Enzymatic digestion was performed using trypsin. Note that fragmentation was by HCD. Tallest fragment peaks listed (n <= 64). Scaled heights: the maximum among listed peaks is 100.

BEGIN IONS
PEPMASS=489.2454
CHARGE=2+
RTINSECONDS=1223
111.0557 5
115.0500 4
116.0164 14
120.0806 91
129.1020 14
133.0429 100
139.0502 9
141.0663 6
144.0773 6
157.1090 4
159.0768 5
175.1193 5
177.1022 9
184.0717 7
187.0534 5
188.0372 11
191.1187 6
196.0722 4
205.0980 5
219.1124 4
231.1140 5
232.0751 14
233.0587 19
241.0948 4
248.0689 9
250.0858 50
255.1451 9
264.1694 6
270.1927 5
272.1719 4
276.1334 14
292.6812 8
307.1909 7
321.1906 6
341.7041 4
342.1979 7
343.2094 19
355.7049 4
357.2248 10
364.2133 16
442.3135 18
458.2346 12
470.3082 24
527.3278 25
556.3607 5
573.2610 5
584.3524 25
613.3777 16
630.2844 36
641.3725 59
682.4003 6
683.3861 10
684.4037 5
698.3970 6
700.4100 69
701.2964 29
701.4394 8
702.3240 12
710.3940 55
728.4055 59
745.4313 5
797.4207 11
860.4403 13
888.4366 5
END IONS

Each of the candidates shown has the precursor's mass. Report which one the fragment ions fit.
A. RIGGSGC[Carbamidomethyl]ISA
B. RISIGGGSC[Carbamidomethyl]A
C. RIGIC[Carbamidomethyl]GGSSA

The peptide is RISIGGGSC[Carbamidomethyl]A (B). The matched b and y ions number 2 for A, 12 for B and 2 for C.

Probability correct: 0.99
Peak identities: C(cam) immonium (133.04), y2-H2O+ (232.08), y2+ (250.09), b5++ (264.17), b2+ (270.19), b6++ (292.68), b7++ (321.19), b8-H2O++ (355.70), b3+ (357.22), a4+ (442.31), b4+ (470.31), b5+ (527.33), a6+ (556.36), b6+ (584.35), a7+ (613.38), b7+ (641.37), a8+ (700.41), b8-H2O+ (710.39), b8+ (728.41), a9+ (860.44), b9+ (888.44)